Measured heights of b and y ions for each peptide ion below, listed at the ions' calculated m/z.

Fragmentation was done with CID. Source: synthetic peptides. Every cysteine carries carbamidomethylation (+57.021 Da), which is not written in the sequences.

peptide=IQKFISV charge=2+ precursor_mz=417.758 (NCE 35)
```text
205.118  26 y_2
242.150  35 b_2
318.202  2 y_3
359.218  12 b_6²⁺
361.216  5 y_6²⁺
370.245  4 b_3
465.271  4 y_4
517.313  5 b_4
593.366  100 y_5
630.397  31 b_5
717.429  17 b_6
721.424  17 y_6
```

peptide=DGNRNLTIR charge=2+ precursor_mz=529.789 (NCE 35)
```text
175.119  2 y_1
472.275  100 y_8²⁺
616.378  3 y_5
771.374  1 b_7
884.458  3 b_8
```

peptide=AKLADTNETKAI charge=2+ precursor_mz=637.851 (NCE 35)
```text
200.139  14 b_2
203.139  6 y_2
313.223  15 b_3
331.234  8 y_3
384.261  14 b_4
432.282  16 y_4
446.225  2 y_8²⁺
472.738  3 b_9²⁺
481.743  3 y_9²⁺
499.287  48 b_5
536.785  37 b_10²⁺
538.285  8 y_10²⁺
561.324  7 y_5
572.304  100 b_11²⁺
600.335  6 b_6
602.333  12 y_11²⁺
675.367  8 y_6
714.378  5 b_7
776.415  49 y_7
843.421  30 b_8
891.442  25 y_8
944.468  52 b_9
962.479  42 y_9
1072.563  23 b_10
1075.563  53 y_10
1143.600  1 b_11
```

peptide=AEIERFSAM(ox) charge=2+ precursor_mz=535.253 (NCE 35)
```text
166.053  19 y_1
201.087  30 b_2
237.090  26 y_2
314.171  12 b_3
324.122  12 y_3
417.211  2 b_7²⁺
435.213  100 y_7²⁺
443.214  10 b_4
452.730  9 b_8²⁺
471.191  21 y_4
499.734  6 y_8²⁺
599.315  23 b_5
627.292  28 y_5
746.383  23 b_6
756.334  50 y_6
833.415  42 b_7
869.419  67 y_7
904.452  58 b_8
```